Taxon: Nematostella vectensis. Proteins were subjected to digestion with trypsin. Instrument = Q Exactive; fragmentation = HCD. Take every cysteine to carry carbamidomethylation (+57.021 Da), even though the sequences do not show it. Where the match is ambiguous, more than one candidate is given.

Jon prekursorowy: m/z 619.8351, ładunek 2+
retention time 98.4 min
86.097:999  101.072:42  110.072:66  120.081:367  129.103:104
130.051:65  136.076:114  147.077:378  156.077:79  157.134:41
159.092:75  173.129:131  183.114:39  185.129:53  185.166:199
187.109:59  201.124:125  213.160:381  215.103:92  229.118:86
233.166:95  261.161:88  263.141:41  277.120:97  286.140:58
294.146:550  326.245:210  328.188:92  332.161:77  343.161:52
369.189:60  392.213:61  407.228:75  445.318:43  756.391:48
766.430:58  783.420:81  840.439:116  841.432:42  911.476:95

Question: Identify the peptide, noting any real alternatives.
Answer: VDIAGPGFINVH (confidence 0.99)

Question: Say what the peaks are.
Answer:
y1 156.077
y3 369.189
y7 783.420
y7++ 392.213
y8 840.439
y9 911.476
b2 215.103
b3 328.188
a2 187.109
Imm-L/I 86.097
Imm-H 110.072
Imm-F 120.081

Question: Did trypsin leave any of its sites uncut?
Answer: Missed cleavages: none.

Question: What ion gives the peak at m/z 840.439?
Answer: The peak at m/z 840.439 is assigned to y8, which represents the last 8 residues (GPGFINVH), charge 1+.

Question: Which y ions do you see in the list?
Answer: y1, y3, y7, y8 and y9.

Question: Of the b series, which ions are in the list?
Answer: b2 and b3.